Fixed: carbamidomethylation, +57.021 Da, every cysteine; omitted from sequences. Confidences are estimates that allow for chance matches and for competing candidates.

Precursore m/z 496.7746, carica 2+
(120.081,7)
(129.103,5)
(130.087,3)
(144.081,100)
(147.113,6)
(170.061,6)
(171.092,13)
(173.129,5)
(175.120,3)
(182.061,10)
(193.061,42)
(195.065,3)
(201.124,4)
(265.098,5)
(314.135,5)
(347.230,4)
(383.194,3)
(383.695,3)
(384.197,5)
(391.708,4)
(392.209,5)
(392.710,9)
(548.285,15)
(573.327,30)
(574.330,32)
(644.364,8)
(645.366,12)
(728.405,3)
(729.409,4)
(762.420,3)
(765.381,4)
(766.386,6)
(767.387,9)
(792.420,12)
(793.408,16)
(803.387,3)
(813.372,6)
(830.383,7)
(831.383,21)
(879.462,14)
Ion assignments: 120.08 [imm(F)], 129.10 [y1-H2O], 130.09 [y1-NH3], 147.11 [y1], 173.13 [a2], 201.12 [b2], 645.37 [y5], 879.46 [y7]
Possible identities: {"ISFEQLQK": "90%"}
Calculated monoisotopic mass: 991.5338 Da
Intensity explained: 13%
Cleavages seen: 4 of 7
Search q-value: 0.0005
Order not fixed by the main ion series: E4-Q7

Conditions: Digestion enzyme: trypsin. Acquisition details: instrument Orbitrap Fusion Lumos, fragmentation HCD.